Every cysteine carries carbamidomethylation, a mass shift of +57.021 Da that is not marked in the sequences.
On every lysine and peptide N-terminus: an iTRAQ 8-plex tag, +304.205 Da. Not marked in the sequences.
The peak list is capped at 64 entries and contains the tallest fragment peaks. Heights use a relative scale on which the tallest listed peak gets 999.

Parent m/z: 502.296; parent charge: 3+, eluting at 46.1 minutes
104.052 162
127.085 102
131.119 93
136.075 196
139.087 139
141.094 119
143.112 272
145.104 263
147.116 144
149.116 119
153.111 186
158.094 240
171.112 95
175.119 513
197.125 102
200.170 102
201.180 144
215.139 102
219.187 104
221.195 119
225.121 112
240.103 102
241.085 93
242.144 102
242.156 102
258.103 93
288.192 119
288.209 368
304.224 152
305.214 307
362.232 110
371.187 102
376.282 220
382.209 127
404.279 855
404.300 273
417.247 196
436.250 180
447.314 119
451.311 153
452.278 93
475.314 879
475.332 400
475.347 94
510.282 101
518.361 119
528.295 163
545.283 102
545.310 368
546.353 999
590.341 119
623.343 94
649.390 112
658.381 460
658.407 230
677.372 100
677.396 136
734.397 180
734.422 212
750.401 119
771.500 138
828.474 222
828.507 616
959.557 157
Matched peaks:
546.353: b3
475.314: b2
404.279: b1
828.507: y7
175.119: y1
658.381: y5
545.310: y4
305.214: whole tag
158.094: y1-NH3
376.282: a1
734.422: b5
417.247: y3
104.052: immonium M
677.396: b4
518.361: a3
171.112: internal GI
Call: VAAMGILQELR
Conf.: confident
Molecular formula: C59[13C]7H117N18[15N]O18S
Matched intensity: 48%
Cleavages seen: 9 of 10
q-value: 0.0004
From protein: Myosin IG (MYO1G, A0ABI7XAK1)
Residues: 869-879
Measured neutral mass: 1503.866 Da
Stretches of unproven order: E9-L10

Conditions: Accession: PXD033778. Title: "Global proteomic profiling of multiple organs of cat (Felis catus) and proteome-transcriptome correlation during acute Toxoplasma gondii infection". Species of origin: Felis catus. Sample conditions: time: 7 days post-infection. Proteins were subjected to digestion with trypsin. Mass spectrometer used: TripleTOF 5600.